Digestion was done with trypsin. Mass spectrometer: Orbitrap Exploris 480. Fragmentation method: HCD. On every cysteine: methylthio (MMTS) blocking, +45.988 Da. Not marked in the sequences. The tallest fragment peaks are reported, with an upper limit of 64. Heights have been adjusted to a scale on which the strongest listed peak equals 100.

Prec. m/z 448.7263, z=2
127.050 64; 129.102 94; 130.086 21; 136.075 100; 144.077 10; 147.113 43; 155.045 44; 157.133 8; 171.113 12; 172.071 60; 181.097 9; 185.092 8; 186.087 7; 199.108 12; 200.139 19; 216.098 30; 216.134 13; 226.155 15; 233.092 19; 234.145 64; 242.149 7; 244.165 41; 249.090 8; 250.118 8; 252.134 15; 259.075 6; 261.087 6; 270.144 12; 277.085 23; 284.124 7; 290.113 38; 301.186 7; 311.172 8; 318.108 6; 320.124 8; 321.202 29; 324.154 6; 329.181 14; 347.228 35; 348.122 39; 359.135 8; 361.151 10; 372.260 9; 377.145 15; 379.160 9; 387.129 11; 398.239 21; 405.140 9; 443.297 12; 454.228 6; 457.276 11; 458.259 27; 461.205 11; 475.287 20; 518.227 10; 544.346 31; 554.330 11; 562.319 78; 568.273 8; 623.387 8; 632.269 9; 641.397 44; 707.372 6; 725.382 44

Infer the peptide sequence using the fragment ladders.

The 2+ precursor ion, m/z 448.7263, has neutral mass 895.438 Da.

Series: y; read from: C-terminus; start: water plus a proton (19.018):
y1 147.113: +128.095 = K
y2 234.145: +87.032 = S
y3 347.228: +113.083 = L/I
y4 475.287: +128.059 = Q
y5 562.319: +87.032 = S
y6 725.382: +163.063 = Y
MH+ exceeds the last y ion by 171.06, corresponding to possibly G + N

These steps get as far as [gap 171.06]YSQLSK, leaving the gaps open. Read L as L or I.

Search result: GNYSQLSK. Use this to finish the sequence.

171.06 = GN (calculated 171.064)
Its calculated mass is 895.440 Da, and the precursor gives 895.438.

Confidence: 0.99
Peak identities: 129.102 (y1-H2O); 130.086 (y1-NH3); 136.075 (Imm-Y); 144.077 (a2); 147.113 (y1); 155.045 (b2-NH3); 172.071 (b2); 216.098 (internal-SQ); 216.134 (y2-H2O); 234.145 (y2); 242.149 (internal-QL); 311.172 (internal-SQL-H2O); 318.108 (b3-NH3); 329.181 (internal-SQL); 347.228 (y3); 361.151 (internal-YSQ-H2O); 379.160 (internal-YSQ); 405.140 (b4-NH3); 457.276 (y4-H2O); 458.259 (y4-NH3); 475.287 (y4); 562.319 (y5); 707.372 (y6-H2O); 725.382 (y6)
Apparently also in the isolation window: M(ox)EALGNAPTAKPK/3 at m/z 448.57, with 244.165 (y2); 277.085 (b2); 348.122 (b3); 372.260 (y3); 443.297 (y4); 461.205 (b4); 518.227 (b5); 544.346 (y5); 632.269 (b6); 641.397 (y6)